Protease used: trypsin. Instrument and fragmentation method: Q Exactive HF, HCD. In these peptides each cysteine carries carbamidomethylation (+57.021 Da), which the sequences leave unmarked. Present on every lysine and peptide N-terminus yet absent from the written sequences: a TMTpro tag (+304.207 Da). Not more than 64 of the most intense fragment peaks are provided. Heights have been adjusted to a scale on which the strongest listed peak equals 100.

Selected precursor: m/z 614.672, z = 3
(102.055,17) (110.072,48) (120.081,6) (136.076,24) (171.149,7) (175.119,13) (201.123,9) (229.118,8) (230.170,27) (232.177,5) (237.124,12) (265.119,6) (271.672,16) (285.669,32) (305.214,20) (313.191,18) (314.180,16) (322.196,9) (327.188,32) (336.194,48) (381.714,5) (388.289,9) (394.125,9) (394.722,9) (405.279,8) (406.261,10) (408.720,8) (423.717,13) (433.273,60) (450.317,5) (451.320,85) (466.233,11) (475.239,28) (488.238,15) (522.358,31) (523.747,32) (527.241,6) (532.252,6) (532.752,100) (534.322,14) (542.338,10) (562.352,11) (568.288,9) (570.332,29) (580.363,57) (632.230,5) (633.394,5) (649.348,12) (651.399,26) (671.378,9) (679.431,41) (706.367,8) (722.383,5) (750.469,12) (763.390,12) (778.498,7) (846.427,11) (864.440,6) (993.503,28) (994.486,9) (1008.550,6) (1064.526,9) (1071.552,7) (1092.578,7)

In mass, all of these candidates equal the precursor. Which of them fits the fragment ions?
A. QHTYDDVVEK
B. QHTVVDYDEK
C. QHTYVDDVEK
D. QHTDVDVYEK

QHTYDDVVEK, choice A.

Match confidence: 90%
Ions assigned: 102.055 Imm-E | 110.072 Imm-H | 136.076 Imm-Y | 201.123 internal VE-CO | 229.118 internal VE | 237.124 internal TY-CO | 265.119 internal TY | 285.669 b(2)²⁺ | 305.214 cleaved tag | 327.188 b(3)-H2O²⁺ | 336.194 b(3)²⁺ | 394.125 internal YDD | 405.279 a(1) | 408.720 b(4)-H2O²⁺ | 433.273 b(1) | 451.320 y(1) | 466.233 b(5)-H2O²⁺ | 475.239 b(5)²⁺ | 523.747 b(6)-H2O²⁺ | 532.752 b(6)²⁺ | 542.338 a(2) | 562.352 y(2)-H2O | 570.332 b(2) | 580.363 y(2) | 671.378 b(3) | 679.431 y(3) | 778.498 y(4) | 1008.550 y(6)